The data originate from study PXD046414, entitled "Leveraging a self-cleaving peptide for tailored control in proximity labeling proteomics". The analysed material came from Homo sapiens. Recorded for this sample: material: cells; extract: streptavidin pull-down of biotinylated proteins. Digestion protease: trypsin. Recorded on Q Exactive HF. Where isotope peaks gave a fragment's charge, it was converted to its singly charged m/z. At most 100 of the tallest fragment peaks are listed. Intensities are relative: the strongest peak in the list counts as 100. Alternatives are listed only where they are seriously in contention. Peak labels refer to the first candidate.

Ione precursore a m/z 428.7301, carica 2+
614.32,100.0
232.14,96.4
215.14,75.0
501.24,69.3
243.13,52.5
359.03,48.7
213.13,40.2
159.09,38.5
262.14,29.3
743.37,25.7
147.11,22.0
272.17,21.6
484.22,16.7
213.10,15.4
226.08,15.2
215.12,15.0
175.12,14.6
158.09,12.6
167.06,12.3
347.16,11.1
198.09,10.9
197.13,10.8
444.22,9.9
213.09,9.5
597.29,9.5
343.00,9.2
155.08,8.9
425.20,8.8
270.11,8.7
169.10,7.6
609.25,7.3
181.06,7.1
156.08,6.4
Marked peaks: {"y1 +R": 175.12, "y2 +G": 232.14, "y3 +D": 347.16, "y4 +P": 444.22, "y5 +G": 501.24, "y6 +I": 614.32, "y7 +E": 743.37, "b2 +IE": 243.13, "y1-NH3": 158.09, "y2-NH3": 215.12, "y5-NH3": 484.22, "y6-NH3": 597.29, "a2": 215.14, "int GP": 155.08, "int PD": 213.09, "int GPD": 270.11}
Rank 1: IEIGPDGR (near certain, 99%)
Mods: none; Molecular formula: C36H61N11O13; Calculated mass: 855.4450 Da; Precursor mass error: +0.7 ppm; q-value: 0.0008; Specificity: one end was not made by the enzyme; Residues whose order the peaks leave open: none